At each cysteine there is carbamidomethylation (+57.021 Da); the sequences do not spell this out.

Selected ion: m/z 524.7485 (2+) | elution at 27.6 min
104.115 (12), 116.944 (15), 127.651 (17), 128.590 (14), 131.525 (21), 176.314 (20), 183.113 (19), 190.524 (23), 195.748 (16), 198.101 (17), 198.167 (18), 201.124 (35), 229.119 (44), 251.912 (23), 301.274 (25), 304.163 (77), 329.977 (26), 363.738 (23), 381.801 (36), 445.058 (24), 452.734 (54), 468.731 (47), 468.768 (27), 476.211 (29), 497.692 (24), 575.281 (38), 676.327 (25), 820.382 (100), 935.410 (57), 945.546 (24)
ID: IDGSTVGDER, probability 0.99
Mods: none | Elemental formula: C41H69N13O19 | Explained intensity: 44% | Cleavages seen: 6 of 9 | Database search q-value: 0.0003 | Protein's organism: Plasmodium berghei | Neutral mass: 1047.482 Da
Annotated peaks:
104.115 12 n/a
116.944 15 n/a
127.651 17 n/a
128.590 14 n/a
131.525 21 n/a
176.314 20 n/a
183.113 19 n/a
190.524 23 n/a
195.748 16 n/a
198.101 17 n/a
198.167 18 n/a
201.124 35 a2
229.119 44 b2
251.912 23 n/a
301.274 25 n/a
304.163 77 y2
329.977 26 n/a
363.738 23 n/a
381.801 36 n/a
445.058 24 n/a
452.734 54 n/a
468.731 47 n/a
468.768 27 n/a
476.211 29 y4
497.692 24 n/a
575.281 38 y5
676.327 25 y6
820.382 100 y8
935.410 57 y9
945.546 24 n/a

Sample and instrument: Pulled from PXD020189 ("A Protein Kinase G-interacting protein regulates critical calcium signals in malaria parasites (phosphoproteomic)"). The biological material was derived from Plasmodium berghei ANKA. Sample conditions: strain: ANKA. Enzymatic digestion was performed using trypsin. Mass spectrometer: Orbitrap Fusion Lumos.